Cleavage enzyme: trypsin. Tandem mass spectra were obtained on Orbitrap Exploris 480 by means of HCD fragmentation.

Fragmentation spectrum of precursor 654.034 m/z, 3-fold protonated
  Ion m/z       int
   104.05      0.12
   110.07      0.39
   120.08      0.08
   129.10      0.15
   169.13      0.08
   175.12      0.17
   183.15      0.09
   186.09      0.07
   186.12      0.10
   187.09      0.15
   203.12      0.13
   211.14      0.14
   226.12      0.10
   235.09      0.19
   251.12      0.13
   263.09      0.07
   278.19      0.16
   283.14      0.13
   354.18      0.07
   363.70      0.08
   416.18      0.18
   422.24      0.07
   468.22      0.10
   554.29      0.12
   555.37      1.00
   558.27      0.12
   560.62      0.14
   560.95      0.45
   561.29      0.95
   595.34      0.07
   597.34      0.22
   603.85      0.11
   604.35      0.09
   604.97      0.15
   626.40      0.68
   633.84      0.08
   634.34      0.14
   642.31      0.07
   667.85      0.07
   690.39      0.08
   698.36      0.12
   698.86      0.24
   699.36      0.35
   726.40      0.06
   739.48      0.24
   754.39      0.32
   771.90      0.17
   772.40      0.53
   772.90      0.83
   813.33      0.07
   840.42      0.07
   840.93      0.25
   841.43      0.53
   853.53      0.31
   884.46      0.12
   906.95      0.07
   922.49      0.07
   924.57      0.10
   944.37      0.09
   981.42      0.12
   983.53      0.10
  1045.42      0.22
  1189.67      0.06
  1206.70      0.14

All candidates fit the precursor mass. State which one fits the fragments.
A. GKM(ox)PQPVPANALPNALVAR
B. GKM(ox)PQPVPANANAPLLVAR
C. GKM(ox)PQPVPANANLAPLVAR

Option C, GKM(ox)PQPVPANANLAPLVAR. b and y ions matched: 10 for A, 11 for B and 15 for C.

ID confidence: high
Peak annotations: imm. M = 104.05; y1 = 175.12; b2 = 186.12; y5++ = 278.19; int. PAN = 283.14; int. PANA = 354.18; int. PQPV = 422.24; int. PANAN = 468.22; b11++ = 554.29; y5 = 555.37; b5 = 558.27; y12-NH3++ = 595.34; y12++ = 603.85; y6 = 626.40; b13++ = 667.85; a7 = 726.40; y7 = 739.48; b7 = 754.39; y8 = 853.53; b9 = 922.49; y9 = 924.57; y12-NH3 = 1189.67; y12 = 1206.70